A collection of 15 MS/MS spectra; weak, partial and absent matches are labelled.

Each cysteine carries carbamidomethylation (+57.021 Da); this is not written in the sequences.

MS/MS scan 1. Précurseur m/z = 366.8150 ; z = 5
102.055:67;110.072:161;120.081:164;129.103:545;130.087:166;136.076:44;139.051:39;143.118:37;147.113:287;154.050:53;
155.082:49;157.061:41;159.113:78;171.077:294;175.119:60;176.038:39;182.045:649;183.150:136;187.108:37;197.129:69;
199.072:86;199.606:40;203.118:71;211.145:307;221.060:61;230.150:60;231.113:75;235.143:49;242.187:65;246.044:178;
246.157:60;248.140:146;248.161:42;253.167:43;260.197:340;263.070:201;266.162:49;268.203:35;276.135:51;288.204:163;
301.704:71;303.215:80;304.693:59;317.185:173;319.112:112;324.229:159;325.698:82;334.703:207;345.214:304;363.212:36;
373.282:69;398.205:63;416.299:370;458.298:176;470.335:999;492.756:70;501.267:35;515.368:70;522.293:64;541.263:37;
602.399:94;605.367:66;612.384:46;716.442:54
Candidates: no reliable match

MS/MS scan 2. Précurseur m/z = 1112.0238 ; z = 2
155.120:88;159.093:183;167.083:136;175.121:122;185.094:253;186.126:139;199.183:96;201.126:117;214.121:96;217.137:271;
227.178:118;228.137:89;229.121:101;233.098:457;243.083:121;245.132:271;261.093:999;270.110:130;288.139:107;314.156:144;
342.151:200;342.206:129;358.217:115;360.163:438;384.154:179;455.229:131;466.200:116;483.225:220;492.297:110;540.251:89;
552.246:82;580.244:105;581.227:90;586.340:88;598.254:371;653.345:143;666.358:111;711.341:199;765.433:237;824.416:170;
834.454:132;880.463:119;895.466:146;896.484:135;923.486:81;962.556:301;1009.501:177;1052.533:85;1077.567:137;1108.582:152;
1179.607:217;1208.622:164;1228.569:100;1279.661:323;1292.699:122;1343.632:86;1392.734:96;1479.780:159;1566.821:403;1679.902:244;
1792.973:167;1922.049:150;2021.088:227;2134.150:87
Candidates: unidentified

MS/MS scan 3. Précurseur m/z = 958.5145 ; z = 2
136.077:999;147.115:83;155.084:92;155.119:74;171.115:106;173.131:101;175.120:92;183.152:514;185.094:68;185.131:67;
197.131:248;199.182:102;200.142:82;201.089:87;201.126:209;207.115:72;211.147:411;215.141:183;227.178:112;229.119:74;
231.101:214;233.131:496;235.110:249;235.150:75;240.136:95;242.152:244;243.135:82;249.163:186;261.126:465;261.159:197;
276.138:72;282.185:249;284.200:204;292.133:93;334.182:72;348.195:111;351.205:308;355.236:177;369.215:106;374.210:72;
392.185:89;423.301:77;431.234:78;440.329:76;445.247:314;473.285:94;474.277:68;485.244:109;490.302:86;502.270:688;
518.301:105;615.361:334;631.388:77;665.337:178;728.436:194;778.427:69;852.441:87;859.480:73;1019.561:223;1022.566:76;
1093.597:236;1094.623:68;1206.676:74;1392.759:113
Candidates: none found

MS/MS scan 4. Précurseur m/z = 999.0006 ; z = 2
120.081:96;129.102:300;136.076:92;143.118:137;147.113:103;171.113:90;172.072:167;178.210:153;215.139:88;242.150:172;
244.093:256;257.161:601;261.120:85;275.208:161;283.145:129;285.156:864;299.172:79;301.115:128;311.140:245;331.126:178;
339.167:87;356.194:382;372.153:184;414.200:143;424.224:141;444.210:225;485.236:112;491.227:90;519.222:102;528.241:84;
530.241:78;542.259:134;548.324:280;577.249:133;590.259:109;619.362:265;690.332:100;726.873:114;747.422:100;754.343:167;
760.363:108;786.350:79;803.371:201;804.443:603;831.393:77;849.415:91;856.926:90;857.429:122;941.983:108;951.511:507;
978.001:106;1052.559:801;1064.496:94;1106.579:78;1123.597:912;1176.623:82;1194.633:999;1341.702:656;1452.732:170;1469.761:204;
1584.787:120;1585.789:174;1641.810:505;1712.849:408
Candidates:
1. [Acetyl]-AGIAGDQFAATFGQACLKK with an M+1 precursor	99%
Calculated monoisotopic mass: 1994.9884 Da
Matched intensity: 62%
Backbone bonds with an ion: 16 of 18
Peaks accounted for: 120.081 = immonium F | 129.102 = y1-18 | 143.118 = int(GI-28) | 147.113 = y1 | 171.113 = int(GI) | 242.150 = int(GIA) | 244.093 = int(DQ) | 275.208 = y2 | 299.172 = int(GIAG) | 301.115 = int(GDQ) | 372.153 = int(AGDQ) | 548.324 = y4 | 619.362 = y5 | 726.873 = y13-17(2+) | 747.422 = y6 | 804.443 = y7 | 856.926 = y16(2+) | 857.429 = y16(2+)+i | 941.983 = y18(2+) | 951.511 = y8 | 1052.559 = y9 | 1106.579 = y10-17 | 1123.597 = y10 | 1176.623 = y11-18 | 1194.633 = y11 | 1341.702 = y12 | 1452.732 = y13-17 | 1469.761 = y13 | 1584.787 = y14 | 1585.789 = y14+i | 1641.810 = y15 | 1712.849 = y16

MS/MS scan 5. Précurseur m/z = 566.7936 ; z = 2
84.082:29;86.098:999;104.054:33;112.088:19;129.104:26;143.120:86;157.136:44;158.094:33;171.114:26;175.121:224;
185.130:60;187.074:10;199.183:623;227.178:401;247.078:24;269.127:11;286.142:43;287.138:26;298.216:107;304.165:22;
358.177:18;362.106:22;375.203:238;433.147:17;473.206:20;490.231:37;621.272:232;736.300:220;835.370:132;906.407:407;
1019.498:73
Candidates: no peptide assigned

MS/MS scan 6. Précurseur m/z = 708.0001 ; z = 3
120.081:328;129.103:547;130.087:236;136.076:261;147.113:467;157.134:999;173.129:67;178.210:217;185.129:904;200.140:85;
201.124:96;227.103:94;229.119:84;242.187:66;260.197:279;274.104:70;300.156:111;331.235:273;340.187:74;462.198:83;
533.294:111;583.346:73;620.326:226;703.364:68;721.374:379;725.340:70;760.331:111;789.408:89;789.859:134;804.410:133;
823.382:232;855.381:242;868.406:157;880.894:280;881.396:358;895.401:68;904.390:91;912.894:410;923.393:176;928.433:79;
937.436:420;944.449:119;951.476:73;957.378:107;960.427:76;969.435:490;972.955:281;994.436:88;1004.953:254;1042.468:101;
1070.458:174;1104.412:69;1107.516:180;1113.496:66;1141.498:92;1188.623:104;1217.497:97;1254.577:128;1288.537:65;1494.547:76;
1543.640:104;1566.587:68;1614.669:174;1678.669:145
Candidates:
1. LALDMERDYFM[Oxidation]TSSDALK	99%
Calculated monoisotopic mass: 2120.9758 Da
Matched intensity: 79%
Backbone bonds with an ion: 15 of 17
Peaks accounted for: 120.081 = immonium F | 129.103 = y1-18 | 130.087 = y1-17 | 136.076 = immonium Y | 147.113 = y1 | 157.134 = a2 | 185.129 = b2 | 201.124 = int(LD-28) | 229.119 = int(LD) | 242.187 = y2-18 | 260.197 = y2 | 274.104 = int(SDA) | 300.156 = int(ALD) | 331.235 = y3 | 533.294 = y5 | 620.326 = y6 | 703.364 = y7-18 | 721.374 = y7 | 725.340 = y12(2+) | 789.859 = y13(2+) | 804.410 = y8-64 | 823.382 = y14-64(2+) | 855.381 = y14(2+) | 868.406 = y8 | 880.894 = y15-64(2+) | 881.396 = y15-64(2+)+i | 912.894 = y15(2+) | 923.393 = b16-17(2+) | 937.436 = y16-64(2+) | 944.449 = b8 | 951.476 = y9-64 | 960.427 = y16-18(2+) | 969.435 = y16(2+) | 972.955 = y17-64(2+) | 1004.953 = y17(2+) | 1107.516 = b9 | 1254.577 = b10

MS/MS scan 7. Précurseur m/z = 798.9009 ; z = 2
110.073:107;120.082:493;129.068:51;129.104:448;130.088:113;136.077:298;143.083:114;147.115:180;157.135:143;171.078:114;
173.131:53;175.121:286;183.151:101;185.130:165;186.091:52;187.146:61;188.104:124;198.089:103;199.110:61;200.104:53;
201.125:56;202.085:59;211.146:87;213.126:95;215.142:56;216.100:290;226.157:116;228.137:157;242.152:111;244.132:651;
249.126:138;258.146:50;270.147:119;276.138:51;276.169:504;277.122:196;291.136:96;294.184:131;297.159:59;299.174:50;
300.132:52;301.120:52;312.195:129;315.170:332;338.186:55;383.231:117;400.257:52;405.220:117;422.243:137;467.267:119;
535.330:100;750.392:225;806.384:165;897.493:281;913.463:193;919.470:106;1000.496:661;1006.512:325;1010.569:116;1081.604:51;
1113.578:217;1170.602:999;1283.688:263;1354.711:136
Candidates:
1. NTNN[Deamidated]AAIGSAFLQFK	60%
2. NTN[Deamidated]NAAIGSAFLQFK	35%
Same sequence; the site is what is uncertain.
Peaks accounted for (top candidate): 120.082 = immonium F | 129.104 = y1-18 | 130.088 = y1-17 | 147.115 = y1 | 188.104 = a2 | 198.089 = b2-18 | 216.100 = b2 | 276.169 = y2-18 | 294.184 = y2 | 405.220 = y3-17 | 422.243 = y3 | 535.330 = y4 | 897.493 = y8 | 1010.569 = y9 | 1081.604 = y10

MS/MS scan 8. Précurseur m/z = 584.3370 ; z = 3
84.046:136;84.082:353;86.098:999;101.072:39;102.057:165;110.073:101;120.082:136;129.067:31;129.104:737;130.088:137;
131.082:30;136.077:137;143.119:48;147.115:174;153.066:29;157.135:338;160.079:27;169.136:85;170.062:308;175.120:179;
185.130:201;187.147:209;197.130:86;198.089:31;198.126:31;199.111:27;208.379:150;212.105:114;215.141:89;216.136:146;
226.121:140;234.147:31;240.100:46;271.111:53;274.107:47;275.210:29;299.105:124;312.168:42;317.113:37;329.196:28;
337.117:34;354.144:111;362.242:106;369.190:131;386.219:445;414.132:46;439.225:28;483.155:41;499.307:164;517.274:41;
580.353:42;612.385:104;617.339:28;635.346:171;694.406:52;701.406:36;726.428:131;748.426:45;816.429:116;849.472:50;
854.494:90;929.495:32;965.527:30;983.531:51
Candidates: no reliable match

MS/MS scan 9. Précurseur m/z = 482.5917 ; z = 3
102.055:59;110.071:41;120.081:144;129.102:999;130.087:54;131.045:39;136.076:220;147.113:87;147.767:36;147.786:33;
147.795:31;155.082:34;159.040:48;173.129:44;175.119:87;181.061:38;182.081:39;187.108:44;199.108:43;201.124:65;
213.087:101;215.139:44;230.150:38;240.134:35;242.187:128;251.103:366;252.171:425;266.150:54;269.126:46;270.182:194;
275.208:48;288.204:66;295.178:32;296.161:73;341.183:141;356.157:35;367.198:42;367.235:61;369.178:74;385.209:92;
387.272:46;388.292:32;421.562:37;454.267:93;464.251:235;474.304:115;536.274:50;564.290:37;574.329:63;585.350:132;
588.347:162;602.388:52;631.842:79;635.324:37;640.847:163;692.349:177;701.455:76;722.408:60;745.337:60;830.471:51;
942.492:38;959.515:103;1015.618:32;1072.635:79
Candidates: no peptide assigned

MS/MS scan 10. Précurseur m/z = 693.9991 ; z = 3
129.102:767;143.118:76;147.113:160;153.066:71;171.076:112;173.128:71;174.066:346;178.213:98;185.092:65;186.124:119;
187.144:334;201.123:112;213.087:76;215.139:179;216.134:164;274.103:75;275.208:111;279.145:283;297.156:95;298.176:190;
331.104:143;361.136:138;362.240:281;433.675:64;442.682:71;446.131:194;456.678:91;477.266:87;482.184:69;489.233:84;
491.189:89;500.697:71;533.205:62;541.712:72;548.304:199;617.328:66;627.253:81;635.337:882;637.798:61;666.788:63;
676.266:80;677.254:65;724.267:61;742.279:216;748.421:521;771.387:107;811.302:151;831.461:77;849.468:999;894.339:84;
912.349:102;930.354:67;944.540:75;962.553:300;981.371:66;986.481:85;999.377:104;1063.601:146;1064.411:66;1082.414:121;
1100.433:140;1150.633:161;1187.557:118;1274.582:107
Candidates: not identified

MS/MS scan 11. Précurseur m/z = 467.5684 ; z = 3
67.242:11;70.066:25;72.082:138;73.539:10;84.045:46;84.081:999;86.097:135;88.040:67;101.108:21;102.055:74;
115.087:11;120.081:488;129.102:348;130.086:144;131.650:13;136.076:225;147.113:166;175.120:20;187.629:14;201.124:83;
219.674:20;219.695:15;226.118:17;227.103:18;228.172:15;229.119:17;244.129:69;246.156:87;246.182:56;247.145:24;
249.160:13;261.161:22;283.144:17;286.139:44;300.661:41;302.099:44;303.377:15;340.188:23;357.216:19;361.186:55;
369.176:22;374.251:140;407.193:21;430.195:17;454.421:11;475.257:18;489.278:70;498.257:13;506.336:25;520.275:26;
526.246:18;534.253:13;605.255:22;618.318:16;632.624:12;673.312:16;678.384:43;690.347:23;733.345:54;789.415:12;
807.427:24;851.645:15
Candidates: unassigned

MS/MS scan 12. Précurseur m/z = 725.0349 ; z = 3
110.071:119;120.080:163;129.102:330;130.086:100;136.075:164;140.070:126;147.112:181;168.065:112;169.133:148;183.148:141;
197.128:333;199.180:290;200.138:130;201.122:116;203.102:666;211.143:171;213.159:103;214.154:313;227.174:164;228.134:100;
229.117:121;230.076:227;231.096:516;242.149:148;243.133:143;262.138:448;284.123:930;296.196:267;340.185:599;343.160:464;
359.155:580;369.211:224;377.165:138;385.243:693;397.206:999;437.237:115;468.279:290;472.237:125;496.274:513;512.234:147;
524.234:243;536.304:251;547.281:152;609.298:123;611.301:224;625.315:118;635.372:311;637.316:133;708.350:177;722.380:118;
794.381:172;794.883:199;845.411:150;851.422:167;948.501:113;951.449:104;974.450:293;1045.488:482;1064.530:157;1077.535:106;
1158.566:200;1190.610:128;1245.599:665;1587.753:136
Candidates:
1. TEQIIDNISLAEHAIFDDK with an M+1 precursor	90%
Calculated monoisotopic mass: 2171.0746 Da
Matched intensity: 44%
Backbone bonds with an ion: 15 of 18
Peaks accounted for: 110.071 = immonium H | 120.080 = immonium F | 129.102 = y1-18 | 130.086 = y1-17 | 147.112 = y1 | 203.102 = a2 | 231.096 = b2 | 262.138 = y2 | 343.160 = int(IDN) | 359.155 = b3 | 377.165 = y3 | 385.243 = int(ISLA) | 472.237 = b4 | 524.234 = y4 | 637.316 = y5 | 708.350 = y6 | 794.381 = y14(2+) | 794.883 = y14(2+)+i | 845.411 = y7 | 974.450 = y8 | 1045.488 = y9 | 1158.566 = y10 | 1245.599 = y11 | 1587.753 = y14

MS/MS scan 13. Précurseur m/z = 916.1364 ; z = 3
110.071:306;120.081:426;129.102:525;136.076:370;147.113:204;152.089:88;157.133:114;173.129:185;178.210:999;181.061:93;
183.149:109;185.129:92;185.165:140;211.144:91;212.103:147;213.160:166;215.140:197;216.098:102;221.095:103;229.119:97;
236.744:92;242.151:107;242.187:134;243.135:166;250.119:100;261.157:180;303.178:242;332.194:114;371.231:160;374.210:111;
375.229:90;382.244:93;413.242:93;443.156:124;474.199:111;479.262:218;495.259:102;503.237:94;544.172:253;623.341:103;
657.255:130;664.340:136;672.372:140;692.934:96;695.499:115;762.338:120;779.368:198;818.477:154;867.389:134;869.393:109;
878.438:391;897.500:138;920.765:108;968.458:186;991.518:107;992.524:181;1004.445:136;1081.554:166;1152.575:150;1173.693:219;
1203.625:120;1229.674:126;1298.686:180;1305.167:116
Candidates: unassigned

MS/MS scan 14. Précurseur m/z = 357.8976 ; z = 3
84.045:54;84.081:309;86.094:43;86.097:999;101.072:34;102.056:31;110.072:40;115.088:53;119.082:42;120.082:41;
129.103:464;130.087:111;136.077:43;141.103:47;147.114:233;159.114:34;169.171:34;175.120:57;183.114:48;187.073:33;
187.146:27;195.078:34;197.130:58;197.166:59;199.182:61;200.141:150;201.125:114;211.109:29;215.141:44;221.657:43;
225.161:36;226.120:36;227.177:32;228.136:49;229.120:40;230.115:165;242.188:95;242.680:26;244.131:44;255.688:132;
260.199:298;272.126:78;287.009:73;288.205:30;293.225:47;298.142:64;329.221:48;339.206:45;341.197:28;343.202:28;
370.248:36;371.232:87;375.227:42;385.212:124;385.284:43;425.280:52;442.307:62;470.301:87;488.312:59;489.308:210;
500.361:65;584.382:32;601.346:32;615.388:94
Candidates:
1. KLN[Deamidated]KIVN[Deamidated]LK	98%
Calculated monoisotopic mass: 1070.6699 Da
Matched intensity: 48%
Backbone bonds with an ion: 4 of 8
Peaks accounted for: 84.081 = immonium K-17 | 86.097 = immonium L/I | 129.103 = y1-18 | 130.087 = y1-17 | 147.114 = y1 | 225.161 = b2-17 | 242.188 = b2 | 260.199 = y2 | 329.221 = a3 | 339.206 = b3-18 | 375.227 = y3 | 470.301 = int(LN[Deamidated]KI)

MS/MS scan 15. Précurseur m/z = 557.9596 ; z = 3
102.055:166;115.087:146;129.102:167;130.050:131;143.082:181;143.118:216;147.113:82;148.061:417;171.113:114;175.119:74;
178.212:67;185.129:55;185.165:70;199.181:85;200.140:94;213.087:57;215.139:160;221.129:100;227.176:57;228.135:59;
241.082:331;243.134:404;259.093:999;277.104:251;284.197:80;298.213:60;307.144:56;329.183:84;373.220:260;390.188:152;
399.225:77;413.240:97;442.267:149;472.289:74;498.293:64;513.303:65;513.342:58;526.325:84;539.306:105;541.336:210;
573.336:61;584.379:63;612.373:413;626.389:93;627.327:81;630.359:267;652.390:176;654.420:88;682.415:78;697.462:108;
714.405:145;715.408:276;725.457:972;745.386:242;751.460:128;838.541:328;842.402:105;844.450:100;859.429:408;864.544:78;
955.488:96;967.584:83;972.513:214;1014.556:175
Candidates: no confident match

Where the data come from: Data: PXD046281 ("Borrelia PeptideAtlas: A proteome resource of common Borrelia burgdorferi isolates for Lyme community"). Sample source (organism): Borreliella burgdorferi.